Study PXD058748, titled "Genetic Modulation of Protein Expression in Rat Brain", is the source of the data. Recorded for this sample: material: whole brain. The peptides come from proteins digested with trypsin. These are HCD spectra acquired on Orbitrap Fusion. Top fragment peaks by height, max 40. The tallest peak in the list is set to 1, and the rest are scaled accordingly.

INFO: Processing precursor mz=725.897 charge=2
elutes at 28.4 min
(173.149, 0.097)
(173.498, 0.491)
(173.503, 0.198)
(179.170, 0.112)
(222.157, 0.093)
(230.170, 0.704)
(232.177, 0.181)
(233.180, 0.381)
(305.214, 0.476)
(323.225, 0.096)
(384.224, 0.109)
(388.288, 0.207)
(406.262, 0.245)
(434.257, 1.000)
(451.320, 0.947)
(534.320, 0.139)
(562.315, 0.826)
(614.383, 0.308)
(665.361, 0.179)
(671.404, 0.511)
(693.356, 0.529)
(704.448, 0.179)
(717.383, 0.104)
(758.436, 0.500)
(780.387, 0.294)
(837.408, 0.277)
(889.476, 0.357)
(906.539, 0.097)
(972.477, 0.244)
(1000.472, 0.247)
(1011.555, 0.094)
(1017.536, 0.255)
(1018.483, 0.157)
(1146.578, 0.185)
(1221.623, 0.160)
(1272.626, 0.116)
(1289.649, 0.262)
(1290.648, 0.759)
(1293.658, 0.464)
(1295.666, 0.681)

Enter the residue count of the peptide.
Length: 7 residues.

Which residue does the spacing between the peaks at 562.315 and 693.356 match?
The gap amounts to 131.041; the matching residue is methionine (M) at residue mass 131.040.

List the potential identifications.
* [+304.2071]-EQMSGYK[+304.2071] 0.99

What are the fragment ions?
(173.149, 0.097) [unassigned]
(173.498, 0.491) [unassigned]
(173.503, 0.198) [unassigned]
(179.170, 0.112) [unassigned]
(222.157, 0.093) [unassigned]
(230.170, 0.704) [unassigned]
(232.177, 0.181) [unassigned]
(233.180, 0.381) [unassigned]
(305.214, 0.476) [whole tag]
(323.225, 0.096) [unassigned]
(384.224, 0.109) [unassigned]
(388.288, 0.207) [unassigned]
(406.262, 0.245) [a1+]
(434.257, 1.000) [b1+]
(451.320, 0.947) [y1+]
(534.320, 0.139) [a2+]
(562.315, 0.826) [b2+]
(614.383, 0.308) [y2+]
(665.361, 0.179) [a3+]
(671.404, 0.511) [y3+]
(693.356, 0.529) [b3+]
(704.448, 0.179) [unassigned]
(717.383, 0.104) [precursor-NH3++]
(758.436, 0.500) [y4+]
(780.387, 0.294) [b4+]
(837.408, 0.277) [b5+]
(889.476, 0.357) [y5+]
(906.539, 0.097) [unassigned]
(972.477, 0.244) [a6+]
(1000.472, 0.247) [b6+]
(1011.555, 0.094) [unassigned]
(1017.536, 0.255) [y6+]
(1018.483, 0.157) [unassigned]
(1146.578, 0.185) [unassigned]
(1221.623, 0.160) [unassigned]
(1272.626, 0.116) [unassigned]
(1289.649, 0.262) [unassigned]
(1290.648, 0.759) [unassigned]
(1293.658, 0.464) [unassigned]
(1295.666, 0.681) [unassigned]

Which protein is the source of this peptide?
Serine/threonine-protein kinase TAO3 (Taok3, Q53UA7), residues 459 to 465 (not unique: other genes encoding it, 1).

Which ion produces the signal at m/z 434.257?
Peak at m/z 434.257, assigned b1+: the first residue (E), charge 1+.

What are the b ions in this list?
b1, b2, b3, b4, b5 and b6.

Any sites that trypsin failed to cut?
There are none.